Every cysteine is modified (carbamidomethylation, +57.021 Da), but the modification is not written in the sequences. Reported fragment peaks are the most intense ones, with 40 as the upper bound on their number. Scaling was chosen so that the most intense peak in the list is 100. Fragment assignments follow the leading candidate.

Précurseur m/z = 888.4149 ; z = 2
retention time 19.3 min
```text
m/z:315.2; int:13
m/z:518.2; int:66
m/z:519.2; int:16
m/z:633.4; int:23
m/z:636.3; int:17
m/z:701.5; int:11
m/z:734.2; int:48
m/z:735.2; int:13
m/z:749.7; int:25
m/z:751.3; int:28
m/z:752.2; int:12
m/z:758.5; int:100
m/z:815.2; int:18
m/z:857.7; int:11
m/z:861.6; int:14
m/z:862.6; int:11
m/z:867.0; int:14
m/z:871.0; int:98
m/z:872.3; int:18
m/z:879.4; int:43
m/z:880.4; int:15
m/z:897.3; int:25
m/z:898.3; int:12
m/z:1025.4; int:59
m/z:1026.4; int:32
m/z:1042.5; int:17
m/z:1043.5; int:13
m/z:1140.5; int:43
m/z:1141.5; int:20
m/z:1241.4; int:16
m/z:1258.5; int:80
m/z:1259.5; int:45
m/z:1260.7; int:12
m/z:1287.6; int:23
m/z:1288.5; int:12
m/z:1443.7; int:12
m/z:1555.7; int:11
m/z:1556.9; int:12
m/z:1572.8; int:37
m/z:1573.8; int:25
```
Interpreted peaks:
518.2	y5
633.4	y6
734.2	y7
897.3	y8
1025.4	y9
1140.5	y10
1287.6	y11
701.5	y12++
758.5	y13++
636.3	b5
751.3	b6
1042.5	b8
1258.5	b10
1443.7	b12
1572.8	b13
315.2	y3-H2O
1241.4	b10-NH3
1555.7	b13-NH3
815.2	y14++ or b14++
519.2	y5 iso1
735.2	y7 iso1
752.2	b6 iso1
898.3	y8 iso1
1026.4	y9 iso1
1043.5	b8 iso1
1141.5	y10 iso1
1259.5	b10 iso1
1288.5	y11 iso1
1556.9	b13-NH3 iso1
1573.8	b13 iso1
Proposed sequence: FINNFDKYTDNAEGK
Estimated confidence: 99%
Chemical formula: C79H114N20O27; Precursor mass error: -0.6 ppm; Share of listed intensity explained: 77%; Bond coverage: 11 of 14; Protein match: Phosphoenolpyruvate carboxykinase (ATP) (pckA, Q9KNK0); Residues: 518-532; Taxon: Vibrio cholerae

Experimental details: Sample species: Vibrio cholerae. Pooled culture supernatants (20 µg protein) run on 10% Bis-Tris gel, cut into ten segments, reduced, alkylated, trypsin-digested; nanoLC-MS/MS on NanoAcquity with LTQ Orbitrap Velos, data-dependent top-15 acquisition. Proteins were cut into peptides with trypsin. Analysis was carried out on LTQ Orbitrap Velos. Low-resolution MS/MS; allow 0.5 m/z on fragment masses.